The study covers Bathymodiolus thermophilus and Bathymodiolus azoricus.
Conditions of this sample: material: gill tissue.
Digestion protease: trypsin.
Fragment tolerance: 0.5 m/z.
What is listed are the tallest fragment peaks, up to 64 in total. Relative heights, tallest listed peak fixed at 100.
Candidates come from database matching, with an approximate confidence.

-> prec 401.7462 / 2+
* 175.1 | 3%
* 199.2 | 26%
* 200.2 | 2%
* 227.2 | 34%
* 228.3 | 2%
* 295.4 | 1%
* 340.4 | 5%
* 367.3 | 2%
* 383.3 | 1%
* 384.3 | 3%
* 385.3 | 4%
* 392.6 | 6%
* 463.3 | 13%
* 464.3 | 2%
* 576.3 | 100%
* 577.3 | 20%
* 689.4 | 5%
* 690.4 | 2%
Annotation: [(463.3, "y5"), (576.3, "y6"), (689.4, "y7"), (227.2, "b2"), (340.4, "b3"), (199.2, "a2"), (464.3, "y5 iso1"), (577.3, "y6 iso1"), (690.4, "y7 iso1")]
Peptide: ILLGAMGK
Confidence: strong, 90%
Chemical formula: C36H67N9O9S; Calculated monoisotopic mass: 801.4782 Da; Precursor mass error: -0.5 ppm; Intensity explained: 89%; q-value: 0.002; Precursor neutral mass: 801.478 Da; Stretches of unproven order: G4-K8